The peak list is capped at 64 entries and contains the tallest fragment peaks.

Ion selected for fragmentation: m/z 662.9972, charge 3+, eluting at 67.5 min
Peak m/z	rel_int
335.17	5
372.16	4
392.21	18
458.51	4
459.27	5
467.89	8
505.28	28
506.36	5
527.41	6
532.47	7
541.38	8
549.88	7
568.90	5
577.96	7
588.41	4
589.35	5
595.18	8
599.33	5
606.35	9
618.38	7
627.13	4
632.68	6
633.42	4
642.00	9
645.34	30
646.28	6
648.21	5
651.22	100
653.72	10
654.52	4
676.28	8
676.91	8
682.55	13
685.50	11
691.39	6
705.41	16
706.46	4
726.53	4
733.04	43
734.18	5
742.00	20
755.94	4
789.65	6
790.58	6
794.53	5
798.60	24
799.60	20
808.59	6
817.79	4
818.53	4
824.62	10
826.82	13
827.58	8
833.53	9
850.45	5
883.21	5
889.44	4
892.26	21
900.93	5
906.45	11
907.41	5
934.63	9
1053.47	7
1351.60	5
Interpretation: GEGQSFSNVFTQSLLGSTK - almost certain, 99%
Modifications: none; Formula: C86H135N23O31; Precursor mass error: +0.2 ppm; Intensity explained: 50%; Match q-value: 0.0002; Measured neutral mass: 1985.970 Da; Residues the ladder does not order: G1-E2, G3-Q4, S7-V9, S17-K19
Ion assignments: y3 at 335.17, b4 at 372.16, y4 at 392.21, b5 at 459.27, y9++ at 467.89, y5 at 505.28, y5 iso1 at 506.36, b10++ at 527.41, y10++ at 541.38, b11++ at 577.96, b6-NH3 at 589.35, b6 at 606.35, y6 at 618.38, b12++ at 642.00, y13-H2O++ at 682.55, b13++ at 685.50, y13++ at 691.39, y7 at 705.41, y7 iso1 at 706.46, b14-H2O++ at 733.04, b14++ at 742.00, b15++ at 798.60, y15++ at 808.59, b16++ at 826.82, y8 at 833.53, b9-NH3 at 889.44, y17++ at 900.93, b9 at 906.45, b9 iso1 at 907.41, y9 at 934.63, b10 at 1053.47, b13-H2O at 1351.60

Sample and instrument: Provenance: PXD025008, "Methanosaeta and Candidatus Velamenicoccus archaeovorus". The sample: run type: fraction series; organism: Methanosaeta and Candidatus Velamenicoccus archaeovorus (enrichment culture); material: cells; medium: methanogenic medium with limonene as carbon source; extract: 10 000 S pellet (10kS cells); fraction: gel slice 01. For digestion, trypsin was used. The peptide ions were fragmented by CID; the mass spectrometer was LTQ Orbitrap Velos. Low-resolution MS/MS; allow 0.5 m/z on fragment masses.